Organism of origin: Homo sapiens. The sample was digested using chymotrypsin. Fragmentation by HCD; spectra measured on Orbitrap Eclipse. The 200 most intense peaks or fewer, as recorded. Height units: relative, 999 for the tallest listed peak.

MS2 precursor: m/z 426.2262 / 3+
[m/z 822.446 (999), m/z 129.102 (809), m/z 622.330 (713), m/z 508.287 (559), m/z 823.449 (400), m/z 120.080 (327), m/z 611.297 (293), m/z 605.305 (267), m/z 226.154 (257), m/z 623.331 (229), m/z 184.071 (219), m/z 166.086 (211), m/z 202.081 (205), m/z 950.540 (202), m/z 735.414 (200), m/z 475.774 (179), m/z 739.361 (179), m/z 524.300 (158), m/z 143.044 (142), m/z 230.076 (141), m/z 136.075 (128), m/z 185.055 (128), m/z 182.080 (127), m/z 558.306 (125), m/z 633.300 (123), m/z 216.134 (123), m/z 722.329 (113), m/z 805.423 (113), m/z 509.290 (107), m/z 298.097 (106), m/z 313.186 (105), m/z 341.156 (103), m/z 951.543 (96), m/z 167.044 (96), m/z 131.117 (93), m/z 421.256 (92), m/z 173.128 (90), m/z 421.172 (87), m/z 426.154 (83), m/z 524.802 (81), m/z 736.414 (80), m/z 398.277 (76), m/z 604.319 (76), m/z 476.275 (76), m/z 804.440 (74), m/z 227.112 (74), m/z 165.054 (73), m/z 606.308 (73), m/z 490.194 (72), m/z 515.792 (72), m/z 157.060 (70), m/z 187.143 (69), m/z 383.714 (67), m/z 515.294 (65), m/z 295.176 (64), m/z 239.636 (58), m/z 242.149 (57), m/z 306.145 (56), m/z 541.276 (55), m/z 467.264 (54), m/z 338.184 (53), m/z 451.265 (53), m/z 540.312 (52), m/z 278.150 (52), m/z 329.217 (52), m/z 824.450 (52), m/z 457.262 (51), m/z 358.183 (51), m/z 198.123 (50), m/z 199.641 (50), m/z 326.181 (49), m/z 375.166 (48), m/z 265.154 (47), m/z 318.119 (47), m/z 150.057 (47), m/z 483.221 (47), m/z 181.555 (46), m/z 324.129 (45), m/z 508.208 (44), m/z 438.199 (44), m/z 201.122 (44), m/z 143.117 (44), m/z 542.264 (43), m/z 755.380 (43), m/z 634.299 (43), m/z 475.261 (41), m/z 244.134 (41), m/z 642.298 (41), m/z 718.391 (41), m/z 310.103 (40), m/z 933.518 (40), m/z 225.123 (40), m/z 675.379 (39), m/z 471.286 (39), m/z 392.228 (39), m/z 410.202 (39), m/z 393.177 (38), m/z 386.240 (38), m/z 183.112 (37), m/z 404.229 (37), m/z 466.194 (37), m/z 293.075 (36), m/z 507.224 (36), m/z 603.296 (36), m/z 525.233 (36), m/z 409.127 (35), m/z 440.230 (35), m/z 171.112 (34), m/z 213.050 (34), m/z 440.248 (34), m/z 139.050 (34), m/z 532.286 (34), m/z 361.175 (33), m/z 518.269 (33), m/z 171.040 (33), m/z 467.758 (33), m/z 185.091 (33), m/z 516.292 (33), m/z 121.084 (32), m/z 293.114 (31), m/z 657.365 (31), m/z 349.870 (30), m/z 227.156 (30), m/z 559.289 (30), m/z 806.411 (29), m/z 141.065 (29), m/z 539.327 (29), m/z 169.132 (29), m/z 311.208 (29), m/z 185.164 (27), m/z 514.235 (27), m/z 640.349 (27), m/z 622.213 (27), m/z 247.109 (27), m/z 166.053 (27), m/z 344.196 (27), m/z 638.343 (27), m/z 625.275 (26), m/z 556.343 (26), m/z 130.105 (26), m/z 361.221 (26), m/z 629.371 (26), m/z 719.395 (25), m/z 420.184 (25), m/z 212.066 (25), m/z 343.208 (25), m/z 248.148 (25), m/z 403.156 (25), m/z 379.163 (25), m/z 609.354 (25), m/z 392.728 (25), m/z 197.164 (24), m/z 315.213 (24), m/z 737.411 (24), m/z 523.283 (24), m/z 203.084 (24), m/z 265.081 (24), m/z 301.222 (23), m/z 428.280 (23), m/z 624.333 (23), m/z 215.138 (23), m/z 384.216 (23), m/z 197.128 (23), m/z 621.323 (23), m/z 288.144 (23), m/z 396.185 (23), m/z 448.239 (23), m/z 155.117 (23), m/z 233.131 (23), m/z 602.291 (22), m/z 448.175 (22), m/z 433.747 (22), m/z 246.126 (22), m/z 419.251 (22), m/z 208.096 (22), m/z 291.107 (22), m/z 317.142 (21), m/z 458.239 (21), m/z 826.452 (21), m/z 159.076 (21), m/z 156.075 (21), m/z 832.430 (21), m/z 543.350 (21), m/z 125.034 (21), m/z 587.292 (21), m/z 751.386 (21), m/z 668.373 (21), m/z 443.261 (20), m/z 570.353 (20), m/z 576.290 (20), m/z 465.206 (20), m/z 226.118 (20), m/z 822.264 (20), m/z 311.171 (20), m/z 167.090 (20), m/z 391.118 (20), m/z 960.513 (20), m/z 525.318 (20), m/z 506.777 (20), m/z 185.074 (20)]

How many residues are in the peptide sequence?
11 residues.

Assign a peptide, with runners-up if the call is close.
NDPKSINSRVF (very strong)

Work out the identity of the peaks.
mz,ion
822.45,y7
622.33,y5
508.29,y4
823.45,y7 13C
120.08,immonium F
605.31,y5-NH3
226.15,int(PK)
623.33,y5 13C
166.09,y1
202.08,a2
950.54,y8
735.41,y6
475.77,y8^2
524.30,y9^2
230.08,b2
216.13,int(KS)
805.42,y7-NH3
509.29,y4 13C
313.19,int(PKS)
951.54,y8 13C
421.26,y3
173.13,int(SI-CO)
524.80,y9^2 13C
736.41,y6 13C
604.32,y5-H2O
476.28,y8^2 13C
804.44,y7-H2O
606.31,y5-NH3 13C
515.79,y9-NH3^2
515.29,y9-H2O^2
295.18,int(PKS-H2O)
467.26,y8-NH3^2
540.31,int(PKSIN)
329.22,int(KSI)
824.45,y7 13C2
358.18,int(NSR)
198.12,int(KS-H2O)
265.15,y2
438.20,b4-NH3
201.12,int(SI)
718.39,y6-NH3
310.10,b3-NH3
933.52,y8-NH3
183.11,int(SI-H2O)
404.23,y3-NH3
525.23,b5-NH3
213.05,b2-NH3
516.29,y9-NH3^2 13C
121.08,immonium F 13C
349.87,y9^3
227.16,int(PK) 13C
311.21,int(KSI-H2O)
719.40,y6-NH3 13C
212.07,b2-H2O
343.21,int(SRV)
737.41,y6 13C2
203.08,a2 13C
624.33,y5 13C2
443.26,int(KSIN)
167.09,y1 13C